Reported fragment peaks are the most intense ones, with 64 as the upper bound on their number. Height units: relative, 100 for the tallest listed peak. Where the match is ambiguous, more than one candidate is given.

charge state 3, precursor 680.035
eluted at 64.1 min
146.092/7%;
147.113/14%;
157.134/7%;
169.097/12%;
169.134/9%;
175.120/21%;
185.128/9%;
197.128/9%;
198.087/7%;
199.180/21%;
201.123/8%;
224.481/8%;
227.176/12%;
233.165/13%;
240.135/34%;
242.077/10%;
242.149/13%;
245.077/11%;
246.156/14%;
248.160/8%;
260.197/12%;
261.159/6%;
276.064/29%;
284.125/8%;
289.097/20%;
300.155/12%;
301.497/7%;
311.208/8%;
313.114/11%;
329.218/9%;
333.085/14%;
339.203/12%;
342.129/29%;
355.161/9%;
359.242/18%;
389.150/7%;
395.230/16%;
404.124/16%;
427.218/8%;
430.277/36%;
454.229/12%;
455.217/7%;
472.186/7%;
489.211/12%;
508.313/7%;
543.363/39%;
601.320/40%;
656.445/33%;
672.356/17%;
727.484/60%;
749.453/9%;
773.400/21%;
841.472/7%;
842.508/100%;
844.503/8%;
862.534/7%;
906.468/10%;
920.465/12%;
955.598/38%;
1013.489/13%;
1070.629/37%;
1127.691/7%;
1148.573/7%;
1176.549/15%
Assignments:
y1: 147.113
a2: 199.180
b2: 227.176
y2: 248.160
y3: 395.230
y4: 508.313
y6: 749.453
y7: 862.534
y15++: 906.468
b9: 1013.489
b10: 1176.549
Proposed peptide: ILVDRDEDGYLLQIFTK
Confidence in the match: 90%
Modified residues: none; Calculated monoisotopic mass: 2037.0783 Da; Share of listed intensity explained: 12%; Cleavages seen: 8 of 16; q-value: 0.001; Organism: Streptomyces peucetius; Precursor neutral mass: 2037.083 Da; Stretches of unproven order: V3-G9, L12-Q13

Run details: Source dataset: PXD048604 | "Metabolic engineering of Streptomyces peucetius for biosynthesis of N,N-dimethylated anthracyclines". Sample organism: Streptomyces peucetius subsp. caesius. Peptides were generated by digestion with trypsin. Instrument: Q Exactive HF; fragmentation: HCD.